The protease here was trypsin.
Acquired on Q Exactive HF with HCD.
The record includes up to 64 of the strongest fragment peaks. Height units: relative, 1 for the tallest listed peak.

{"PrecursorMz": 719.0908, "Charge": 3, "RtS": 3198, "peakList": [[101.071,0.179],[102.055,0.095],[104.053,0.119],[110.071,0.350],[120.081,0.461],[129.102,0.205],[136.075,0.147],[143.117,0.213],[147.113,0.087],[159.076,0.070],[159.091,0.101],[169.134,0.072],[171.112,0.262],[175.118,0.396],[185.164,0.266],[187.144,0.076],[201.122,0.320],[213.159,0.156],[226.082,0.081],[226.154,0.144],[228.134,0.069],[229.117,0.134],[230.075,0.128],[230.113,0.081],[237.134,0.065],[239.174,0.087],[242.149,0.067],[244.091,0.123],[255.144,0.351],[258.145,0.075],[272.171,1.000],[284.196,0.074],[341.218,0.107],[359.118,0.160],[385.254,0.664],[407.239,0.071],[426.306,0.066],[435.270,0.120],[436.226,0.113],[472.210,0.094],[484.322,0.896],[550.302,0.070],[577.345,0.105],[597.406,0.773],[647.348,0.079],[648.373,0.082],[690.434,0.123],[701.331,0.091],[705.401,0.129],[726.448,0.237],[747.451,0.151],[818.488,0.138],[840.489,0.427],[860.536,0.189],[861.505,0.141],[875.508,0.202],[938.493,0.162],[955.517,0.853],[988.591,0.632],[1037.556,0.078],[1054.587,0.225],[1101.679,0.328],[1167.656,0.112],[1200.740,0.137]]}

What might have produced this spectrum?
LGIGLVHGLQLVDNELVIPR
Reliability: confident
Alternatives: nothing close

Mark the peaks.
y1 175.118; y2 272.171; y3 385.254; y4 484.322; y5 597.406; y6 726.448; y7 840.489; y8 955.517; y9 1054.587; y11++ 648.373; b2 171.112; b3 284.196; b4 341.218; b7 690.434; b8 747.451; b9 860.536; b10 988.591; b11 1101.679; b12 1200.740; y2-NH3 255.144; y8-NH3 938.493; y9-NH3 1037.556; a2 143.117; int(LV-CO) 185.164; int(LV) 213.159; int(NE-H2O) 226.082; int(GIG) 228.134; int(DN) 230.075; int(VH) 237.134; int(LQ) 242.149; int(NE) 244.091; int(DNE) 359.118; int(GLVH) 407.239; int(HGLQ) 436.226; Q immonium 101.071; E immonium 102.055; H immonium 110.071

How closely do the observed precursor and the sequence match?
Since the calculated m/z is 719.0914, the error works out to -0.9 ppm.

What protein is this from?
DNA topoisomerase (PCOR1329_LOCUS32625, A0ABN9SUA4, Prorocentrum cordatum), residues 532 to 551.

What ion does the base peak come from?
m/z 272.171 is y2: the last 2 residues (PR), charge 1+.

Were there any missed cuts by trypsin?
No site was missed.